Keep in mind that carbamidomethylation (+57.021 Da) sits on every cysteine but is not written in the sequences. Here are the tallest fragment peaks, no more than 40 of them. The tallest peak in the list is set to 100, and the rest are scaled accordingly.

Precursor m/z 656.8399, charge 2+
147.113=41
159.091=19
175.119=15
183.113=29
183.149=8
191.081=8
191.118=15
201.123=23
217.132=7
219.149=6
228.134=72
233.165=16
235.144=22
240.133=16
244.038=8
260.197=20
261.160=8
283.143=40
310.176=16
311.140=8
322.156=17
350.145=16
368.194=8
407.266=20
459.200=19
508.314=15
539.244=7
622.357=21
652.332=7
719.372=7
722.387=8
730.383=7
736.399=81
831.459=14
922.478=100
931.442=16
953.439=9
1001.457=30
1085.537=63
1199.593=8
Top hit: GAVYWNNTFIK [secure, 99%]
Formula: C63H89N15O16
Calculated monoisotopic mass: 1311.6612 Da
Precursor mass error: +3.1 ppm
Cleavages seen: 8 of 10
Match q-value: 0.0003
Source protein: Phosphoenolpyruvate synthase (ppsA, Q6MIK2)
Protein positions: 765-775
Observed mass: 1311.665 Da
Order taken from the database: G1-V3
Fragment matches: y1 = 147.113; imm. W = 159.091; b3 = 228.134; int(FI-CO) = 233.165; y2 = 260.197; int(FI) = 261.160; y3 = 407.266; y4 = 508.314; y5 = 622.357; y6-NH3 = 719.372; y6 = 736.399; y7 = 922.478; y8 = 1085.537

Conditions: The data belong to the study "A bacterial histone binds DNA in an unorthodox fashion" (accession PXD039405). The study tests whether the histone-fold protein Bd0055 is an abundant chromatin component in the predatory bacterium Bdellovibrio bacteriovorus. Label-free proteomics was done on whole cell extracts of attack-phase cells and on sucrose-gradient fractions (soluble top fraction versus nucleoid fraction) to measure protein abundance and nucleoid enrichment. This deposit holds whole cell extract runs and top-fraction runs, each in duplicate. Sample details: organism: Bdellovibrio bacteriovorus; material: cells; extract: whole cell extract; method: Q Exactive, HCD, 120 min gradient. The digest was prepared with trypsin. Precursors were fragmented using HCD.